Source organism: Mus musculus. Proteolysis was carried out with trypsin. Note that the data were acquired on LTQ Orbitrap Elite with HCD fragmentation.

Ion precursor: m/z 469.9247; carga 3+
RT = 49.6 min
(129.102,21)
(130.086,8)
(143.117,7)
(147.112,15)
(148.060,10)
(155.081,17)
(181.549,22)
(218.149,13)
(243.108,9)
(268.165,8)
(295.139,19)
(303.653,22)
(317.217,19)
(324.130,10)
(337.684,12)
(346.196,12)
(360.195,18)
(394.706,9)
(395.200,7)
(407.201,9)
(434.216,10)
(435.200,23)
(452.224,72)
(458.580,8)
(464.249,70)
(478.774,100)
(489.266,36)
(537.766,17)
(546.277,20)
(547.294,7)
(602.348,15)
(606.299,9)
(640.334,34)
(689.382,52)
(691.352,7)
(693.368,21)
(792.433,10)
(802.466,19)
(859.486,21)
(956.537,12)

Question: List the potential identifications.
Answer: KGEHPGLSIGDVAK
Estimated probability: 99%

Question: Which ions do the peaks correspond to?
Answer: y(10)^2+ = 478.774; b(4) = 452.224; p-17^3+ = 464.249; y(7) = 689.382; y(5) = 489.266; y(13)^2+ = 640.334; b(4)-17 = 435.200; b(6)^2+ = 303.653; y(9) = 859.486; y(1)-18 = 129.102; b(11)^2+ = 546.277; y(3) = 317.217; b(6)-17^2+ = 295.139; y(8) = 802.466; b(7)^2+ = 360.195; internal-PG = 155.081; b(11)-17^2+ = 537.766; y(6) = 602.348; y(1) = 147.112; y(2) = 218.149; y(10) = 956.537; internal-GEH = 324.130; b(4)-18 = 434.216; b(6) = 606.299; b(8)-18^2+ = 394.706; internal-PGL = 268.165; y(1)-17 = 130.086; b(8)-17^2+ = 395.200

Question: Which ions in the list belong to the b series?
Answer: b4, b6, b7 and b11.

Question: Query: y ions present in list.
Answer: y1, y2, y3, y5, y6, y7, y8, y9, y10 and y13.